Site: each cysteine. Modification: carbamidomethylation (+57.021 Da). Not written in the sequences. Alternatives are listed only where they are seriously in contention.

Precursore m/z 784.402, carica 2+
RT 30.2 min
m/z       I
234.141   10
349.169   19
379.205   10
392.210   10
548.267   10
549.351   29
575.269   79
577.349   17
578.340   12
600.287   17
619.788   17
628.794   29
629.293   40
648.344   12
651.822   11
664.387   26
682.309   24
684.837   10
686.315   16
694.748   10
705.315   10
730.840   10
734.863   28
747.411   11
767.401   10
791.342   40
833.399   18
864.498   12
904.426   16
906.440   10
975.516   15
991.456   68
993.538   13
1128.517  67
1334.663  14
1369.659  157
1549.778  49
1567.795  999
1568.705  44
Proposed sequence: VVLGAHSLSEPEDSK - confident, 99%
Modifications: none; Chemical formula: C67H110N18O25; Monoisotopic mass: 1566.7890 Da; Share of listed intensity explained: 85%; Backbone bonds with an ion: 12 of 14; Neutral mass: 1566.789 Da
Fragment annotation:
ion	m/z
y2	234.141
y3	349.169
y5	575.269
y7	791.342
y8	904.426
y9	991.456
y10	1128.517
y11++	600.287
y12++	628.794
y13	1369.659
y14++	734.863
b6	577.349
b7	664.387
b9	864.498
b10	993.538
b13	1334.663
y12-H2O++	619.788
b10-H2O	975.516
a6	549.351
precursor	1567.795
y12++ isotope	629.293

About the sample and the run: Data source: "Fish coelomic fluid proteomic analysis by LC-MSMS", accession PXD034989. enzyme=trypsin. The measurements were made on timsTOF Pro.